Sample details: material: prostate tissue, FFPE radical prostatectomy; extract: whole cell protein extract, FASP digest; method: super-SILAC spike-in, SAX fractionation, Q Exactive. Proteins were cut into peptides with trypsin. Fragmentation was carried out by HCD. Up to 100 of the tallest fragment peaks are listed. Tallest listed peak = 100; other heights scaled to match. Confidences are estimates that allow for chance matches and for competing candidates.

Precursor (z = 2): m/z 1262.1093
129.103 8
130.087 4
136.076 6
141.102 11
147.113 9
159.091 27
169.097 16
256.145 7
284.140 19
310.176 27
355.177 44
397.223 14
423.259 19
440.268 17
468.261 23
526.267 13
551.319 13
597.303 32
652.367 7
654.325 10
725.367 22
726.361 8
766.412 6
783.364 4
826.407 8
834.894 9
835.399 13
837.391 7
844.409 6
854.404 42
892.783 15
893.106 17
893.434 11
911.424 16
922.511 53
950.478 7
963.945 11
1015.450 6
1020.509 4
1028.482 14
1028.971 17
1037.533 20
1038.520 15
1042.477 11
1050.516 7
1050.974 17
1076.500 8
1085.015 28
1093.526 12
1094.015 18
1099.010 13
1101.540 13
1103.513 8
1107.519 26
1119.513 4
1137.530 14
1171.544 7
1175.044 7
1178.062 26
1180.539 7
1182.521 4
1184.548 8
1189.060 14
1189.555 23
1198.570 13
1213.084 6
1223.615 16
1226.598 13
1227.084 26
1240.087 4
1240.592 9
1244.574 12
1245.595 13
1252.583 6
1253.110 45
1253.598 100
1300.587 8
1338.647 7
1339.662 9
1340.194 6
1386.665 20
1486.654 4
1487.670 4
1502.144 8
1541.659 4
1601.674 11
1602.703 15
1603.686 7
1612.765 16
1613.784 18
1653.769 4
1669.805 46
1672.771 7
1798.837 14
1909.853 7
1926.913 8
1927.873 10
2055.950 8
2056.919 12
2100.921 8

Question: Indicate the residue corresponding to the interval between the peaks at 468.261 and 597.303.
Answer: The gap amounts to 129.042; the matching residue is glutamate (E) at residue mass 129.043.

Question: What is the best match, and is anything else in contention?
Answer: APWIEQEGPEYWDRNTQIYK, 99%

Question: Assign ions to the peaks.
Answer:
y1 +K	147.113
y2 +Y	310.176
y3 +I	423.259
y4 +Q	551.319
y5 +T	652.367
y6 +N	766.412
y7 +R	922.511
y8 +D	1037.533
y9 +W	1223.615
y10 +Y	1386.665
y12 +PE	1612.765
y13 +G	1669.805
y13++	835.399
y14 +E	1798.837
y15 +Q	1926.913
y15++	963.945
y16 +E	2055.950
y16++	1028.482
y17++ +I	1085.015
y18++ +W	1178.062
y19++ +P	1226.598
b2 +AP	169.097
b3 +W	355.177
b4 +I	468.261
b5 +E	597.303
b6 +Q	725.367
b7 +E	854.404
b8 +G	911.424
b10 +PE	1137.530
b11 +Y	1300.587
b12 +W	1486.654
b13 +D	1601.674
b17	2100.921
b17++	1050.974
b18++ +I	1107.519
b19++ +Y	1189.060
y1-H2O	129.103
y1-NH3	130.087
y8-NH3	1020.509
y13-H2O++	826.407
y15-NH3	1909.853
y17-NH3++	1076.500
b7-NH3	837.391
b10-H2O	1119.513
b17-NH3++	1042.477
b18-NH3++	1099.010
b19-NH3++	1180.539
a2	141.102
a4	440.268
prec-H2O++	1253.110
prec-NH3++	1253.598
internal PW-CO	256.145
internal PW	284.140
internal PWI	397.223
internal PWIE	526.267
internal PWIEQ	654.325
internal PWIEQE	783.364
imm(Y)	136.076
imm(W)	159.091
b19++ M+1	1189.555
b12 M+1	1487.670

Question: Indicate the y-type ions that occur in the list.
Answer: y1, y2, y3, y4, y5, y6, y7, y8, y9, y10, y12, y13, y14, y15, y16, y17, y18 and y19.

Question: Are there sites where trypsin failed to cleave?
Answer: 1 left uncut: after R14.

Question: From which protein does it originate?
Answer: HLA class I histocompatibility antigen, B alpha chain (HLA-B, P01889), residues 73 to 92.

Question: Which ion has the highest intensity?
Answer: m/z: 1253.598 | Ion: prec-NH3++ | Description: the whole peptide after loss of ammonia